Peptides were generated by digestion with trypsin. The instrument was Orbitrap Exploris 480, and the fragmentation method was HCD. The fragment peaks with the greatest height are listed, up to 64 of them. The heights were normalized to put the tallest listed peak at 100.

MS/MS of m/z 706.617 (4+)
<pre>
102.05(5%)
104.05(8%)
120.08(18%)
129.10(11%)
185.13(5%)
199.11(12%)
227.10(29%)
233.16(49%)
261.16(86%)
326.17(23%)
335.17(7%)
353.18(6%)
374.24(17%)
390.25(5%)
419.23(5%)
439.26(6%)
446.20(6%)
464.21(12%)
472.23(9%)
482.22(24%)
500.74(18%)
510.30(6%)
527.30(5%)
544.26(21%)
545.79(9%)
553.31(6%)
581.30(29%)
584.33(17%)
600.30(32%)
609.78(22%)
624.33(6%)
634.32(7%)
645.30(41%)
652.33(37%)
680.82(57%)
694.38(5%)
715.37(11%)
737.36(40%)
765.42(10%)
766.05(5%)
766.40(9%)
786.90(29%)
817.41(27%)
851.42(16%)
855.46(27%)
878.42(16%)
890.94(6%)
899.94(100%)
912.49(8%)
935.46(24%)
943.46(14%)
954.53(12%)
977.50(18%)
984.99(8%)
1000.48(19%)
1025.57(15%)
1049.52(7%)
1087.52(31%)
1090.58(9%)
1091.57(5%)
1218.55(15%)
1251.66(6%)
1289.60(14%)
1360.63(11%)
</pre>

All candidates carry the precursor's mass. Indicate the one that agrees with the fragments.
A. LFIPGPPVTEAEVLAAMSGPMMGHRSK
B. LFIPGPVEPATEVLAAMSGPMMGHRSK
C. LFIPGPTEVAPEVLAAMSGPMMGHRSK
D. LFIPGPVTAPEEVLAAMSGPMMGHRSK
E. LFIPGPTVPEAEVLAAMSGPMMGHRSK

LFIPGPTEVAPEVLAAMSGPMMGHRSK (C).

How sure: very strong, 99%
Fragment annotation:
imm E	102.05
imm M	104.05
imm F	120.08
y1-H2O	129.10
int(LA)	185.13
int(PT)	199.11
int(PE)	227.10
a2	233.16
b2	261.16
int(PEV)	326.17
int(PGPT)	353.18
b3	374.24
y3	390.25
int(PEVL)	439.26
y8++	472.23
int(PGPTE)	482.22
y9++	500.74
int(PEVLA)	510.30
y4	527.30
y10++	544.26
y5	584.33
y17+++	600.30
y11++	609.78
y12++	645.30
y13++	680.82
y6	715.37
y14++	737.36
y22+++	766.05
y15++	786.90
y24+++	817.41
y16++	851.42
b8	855.46
y17-H2O++	890.94
y17++	899.94
y18++	935.46
y8	943.46
b9	954.53
y19++	984.99
y9	1000.48
b10	1025.57
y20++	1049.52
y10	1087.52
y11	1218.55
b12	1251.66
y12	1289.60
y13	1360.63